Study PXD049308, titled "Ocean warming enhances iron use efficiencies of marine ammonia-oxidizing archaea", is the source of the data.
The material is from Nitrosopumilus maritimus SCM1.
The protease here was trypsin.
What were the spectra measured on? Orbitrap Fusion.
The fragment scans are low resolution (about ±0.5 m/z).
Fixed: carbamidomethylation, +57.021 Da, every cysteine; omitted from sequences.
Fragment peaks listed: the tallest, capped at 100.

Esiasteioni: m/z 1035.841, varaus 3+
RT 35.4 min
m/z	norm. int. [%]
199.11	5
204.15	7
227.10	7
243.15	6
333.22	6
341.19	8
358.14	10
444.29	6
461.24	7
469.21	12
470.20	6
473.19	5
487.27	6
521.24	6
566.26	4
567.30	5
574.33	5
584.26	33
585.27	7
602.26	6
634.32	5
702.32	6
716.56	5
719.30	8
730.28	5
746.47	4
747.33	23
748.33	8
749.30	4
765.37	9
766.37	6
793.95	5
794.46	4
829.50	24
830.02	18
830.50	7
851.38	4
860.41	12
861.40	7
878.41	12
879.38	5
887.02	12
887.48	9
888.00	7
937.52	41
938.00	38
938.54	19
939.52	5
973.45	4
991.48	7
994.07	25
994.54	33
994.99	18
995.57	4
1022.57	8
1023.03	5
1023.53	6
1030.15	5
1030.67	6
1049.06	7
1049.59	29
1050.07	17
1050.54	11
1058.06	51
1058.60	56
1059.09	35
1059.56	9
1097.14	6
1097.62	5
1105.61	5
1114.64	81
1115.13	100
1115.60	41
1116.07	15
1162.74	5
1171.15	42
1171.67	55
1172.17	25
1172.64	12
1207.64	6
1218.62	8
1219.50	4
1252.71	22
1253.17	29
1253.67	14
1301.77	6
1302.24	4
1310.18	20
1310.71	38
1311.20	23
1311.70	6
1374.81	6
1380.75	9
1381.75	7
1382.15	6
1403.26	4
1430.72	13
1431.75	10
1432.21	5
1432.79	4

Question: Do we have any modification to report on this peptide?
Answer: No reportable modification.

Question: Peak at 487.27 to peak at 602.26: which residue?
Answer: A gap of 114.99 fits aspartate (D), residue mass 115.03.

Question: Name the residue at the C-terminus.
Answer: K, that is, lysine.

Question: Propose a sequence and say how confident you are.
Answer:
1) EDGGQDYIIQITDARPDTGGLSGATLQEGK [very strong, 99%]

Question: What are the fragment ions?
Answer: 204.15 = y2 +GK | 333.22 = y3 +E | 461.24 = y4 +Q | 574.33 = y5 +L | 746.47 = y7 +AT | 1218.62 = y13 | 1430.72 = y15 +PD | 793.95 = y16++ +R | 937.52 = y19++ +TDA | 994.07 = y20++ +I | 1058.06 = y21++ +Q | 1114.64 = y22++ +I | 1171.15 = y23++ +I | 1252.71 = y24++ +Y | 1310.18 = y25++ +D | 487.27 = b5 | 602.26 = b6 +D | 765.37 = b7 +Y | 991.48 = b9 +II | 227.10 = b2-H2O | 341.19 = b4-H2O | 469.21 = b5-H2O | 584.26 = b6-H2O | 747.33 = b7-H2O | 860.41 = b8-H2O | 973.45 = b9-H2O | 829.50 = y17++ or b15-H2O++ | 887.02 = y18++ or b16++ | 766.37 = b7 isotope | 1219.50 = y13 isotope | 1431.75 = y15 isotope

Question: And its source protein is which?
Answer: Probable deoxyhypusine synthase 2 (Nmar_0928, A9A2B3), residues 263 to 292.

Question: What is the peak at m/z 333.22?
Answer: mz=333.22; ion=y3; description=the last 3 residues (EGK), charge 1+

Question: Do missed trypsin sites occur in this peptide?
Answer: None present.

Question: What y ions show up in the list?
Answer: y2, y3, y4, y5, y7, y13, y15, y16, y19, y20, y21, y22, y23, y24 and y25.